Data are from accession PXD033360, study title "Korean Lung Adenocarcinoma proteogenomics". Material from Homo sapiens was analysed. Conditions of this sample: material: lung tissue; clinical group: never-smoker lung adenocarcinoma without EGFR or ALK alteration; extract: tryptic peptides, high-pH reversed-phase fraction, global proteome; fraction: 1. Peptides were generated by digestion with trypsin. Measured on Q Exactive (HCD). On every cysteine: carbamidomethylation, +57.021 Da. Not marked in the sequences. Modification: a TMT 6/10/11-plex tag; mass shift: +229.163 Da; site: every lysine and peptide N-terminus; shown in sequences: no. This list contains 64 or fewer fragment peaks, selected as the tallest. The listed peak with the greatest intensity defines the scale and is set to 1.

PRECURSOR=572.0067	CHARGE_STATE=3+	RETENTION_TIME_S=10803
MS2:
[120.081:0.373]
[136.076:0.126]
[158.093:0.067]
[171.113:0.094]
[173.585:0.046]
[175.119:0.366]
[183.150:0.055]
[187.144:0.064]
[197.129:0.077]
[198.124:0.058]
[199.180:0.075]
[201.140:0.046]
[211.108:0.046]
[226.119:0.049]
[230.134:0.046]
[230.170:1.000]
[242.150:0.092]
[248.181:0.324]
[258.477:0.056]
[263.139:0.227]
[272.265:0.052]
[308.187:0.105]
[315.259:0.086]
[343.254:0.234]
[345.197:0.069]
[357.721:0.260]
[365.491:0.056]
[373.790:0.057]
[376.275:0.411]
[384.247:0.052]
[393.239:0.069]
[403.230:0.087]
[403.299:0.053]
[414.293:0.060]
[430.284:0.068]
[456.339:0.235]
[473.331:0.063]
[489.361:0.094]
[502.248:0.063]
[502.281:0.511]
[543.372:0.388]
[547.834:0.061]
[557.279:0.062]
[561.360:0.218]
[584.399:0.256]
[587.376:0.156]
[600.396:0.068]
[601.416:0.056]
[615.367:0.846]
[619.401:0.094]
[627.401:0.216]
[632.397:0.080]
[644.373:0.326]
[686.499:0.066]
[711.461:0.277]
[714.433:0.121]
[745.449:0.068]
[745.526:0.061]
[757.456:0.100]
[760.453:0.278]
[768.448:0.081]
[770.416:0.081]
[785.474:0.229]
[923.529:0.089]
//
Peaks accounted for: y1 = 175.119, y3 = 403.230, y6 = 644.373, y7 = 757.456, b3 = 502.281, b4 = 615.367, b5 = 714.433, b6 = 785.474, y1-NH3 = 158.093, b6-NH3 = 768.448, a4 = 587.376, internal VAA = 242.150, tag ion = 230.170
Candidate sequences:
1. SANLVAATLGAILN[Deamidated]R (98%)
Elemental formula: C72[13C]4H133N20[15N]O23 | Calculated monoisotopic mass: 1712.9988 Da | Precursor error: -0.3 ppm | Matched intensity: 39% | Cleavages seen: 8 of 14 | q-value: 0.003 | From protein: Hexokinase-1 (HK1, P19367) | Species: Homo sapiens | Residues the ladder does not order: S1-N3, A7-T8, G10-I12, L13-N14